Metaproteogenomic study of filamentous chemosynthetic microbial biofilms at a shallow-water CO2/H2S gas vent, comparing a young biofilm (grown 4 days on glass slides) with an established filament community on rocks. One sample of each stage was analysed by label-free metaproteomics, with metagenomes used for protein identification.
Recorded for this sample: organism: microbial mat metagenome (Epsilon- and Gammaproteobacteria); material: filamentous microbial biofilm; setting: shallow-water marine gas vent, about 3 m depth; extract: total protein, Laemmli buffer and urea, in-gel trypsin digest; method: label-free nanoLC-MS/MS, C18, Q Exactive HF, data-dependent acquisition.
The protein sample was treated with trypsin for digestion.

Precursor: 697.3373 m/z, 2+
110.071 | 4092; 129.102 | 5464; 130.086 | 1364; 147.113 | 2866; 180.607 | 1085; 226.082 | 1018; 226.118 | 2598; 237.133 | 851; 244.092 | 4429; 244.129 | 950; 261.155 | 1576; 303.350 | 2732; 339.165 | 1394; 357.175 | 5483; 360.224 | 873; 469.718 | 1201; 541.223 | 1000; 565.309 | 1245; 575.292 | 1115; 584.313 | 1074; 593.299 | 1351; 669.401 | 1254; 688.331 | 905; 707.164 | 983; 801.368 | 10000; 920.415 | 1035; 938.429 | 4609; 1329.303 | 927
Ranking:
- ENLVHPNDDVNK, 0.99
PTMs: none
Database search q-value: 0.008
Precursor neutral mass: 1392.660 Da
Residues the ladder does not order: E1-N2, P6-D9
Marked peaks:
mz,ion
110.071,immonium H
129.102,y1-18
130.086,y1-17
147.113,y1
226.082,b2-18
237.133,VH internal
244.092,b2
244.129,y2-17
261.155,y2
339.165,b3-18
357.175,b3
360.224,y3
469.718,y8^2
541.223,PNDDV internal
565.309,a5
575.292,b5-18
593.299,b5
688.331,precursor-18^2
801.368,y7
920.415,y8-18
938.429,y8